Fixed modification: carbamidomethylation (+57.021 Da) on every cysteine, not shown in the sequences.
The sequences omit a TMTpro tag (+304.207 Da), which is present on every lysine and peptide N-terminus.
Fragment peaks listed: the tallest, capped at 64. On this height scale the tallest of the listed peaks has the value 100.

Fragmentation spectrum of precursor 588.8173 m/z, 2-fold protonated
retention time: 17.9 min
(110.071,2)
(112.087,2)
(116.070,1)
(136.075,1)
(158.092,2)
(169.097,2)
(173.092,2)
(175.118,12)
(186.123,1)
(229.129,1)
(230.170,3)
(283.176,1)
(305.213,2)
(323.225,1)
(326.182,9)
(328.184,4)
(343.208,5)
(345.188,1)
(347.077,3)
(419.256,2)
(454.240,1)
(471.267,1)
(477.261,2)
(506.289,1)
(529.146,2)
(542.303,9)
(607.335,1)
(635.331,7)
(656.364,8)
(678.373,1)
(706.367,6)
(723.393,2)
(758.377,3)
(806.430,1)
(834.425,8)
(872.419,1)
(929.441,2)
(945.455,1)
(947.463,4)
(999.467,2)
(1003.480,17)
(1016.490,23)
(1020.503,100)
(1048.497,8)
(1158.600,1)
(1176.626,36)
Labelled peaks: y1 +R 175.118 | y3 +PA 343.208 | y4 +Q 471.267 | y5 +A 542.303 | y7 +SE 758.377 | b1 +N 419.256 | b2 +S 506.289 | b3 +E 635.331 | b4 +A 706.367 | b5 +Q 834.425 | y1-NH3 158.092 | y2-NH3 229.129 | y3-NH3 326.182 | y4-NH3 454.240 | a3 607.335 | a4 678.373 | a5 806.430 | p 1176.626 | imm R-NH3 112.087 | cleaved tag 305.213
Rank 1: NSEAQPAR
Assignment confidence: 99%
Modifications: only the fixed ones | Theoretical neutral mass: 1175.6219 Da | Precursor error: -1.6 ppm | Matched intensity: 36% | Species: Mus musculus | Precursor neutral mass: 1175.620 Da | Residues the ladder does not order: P6-A7

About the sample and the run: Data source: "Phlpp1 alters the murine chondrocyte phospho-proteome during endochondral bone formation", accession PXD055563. The material is from Mus musculus. Sample details: material: chondrocytes; extract: total protein (unenriched); fraction: 11. The peptides result from digestion with trypsin. Instrument: Orbitrap Fusion Lumos.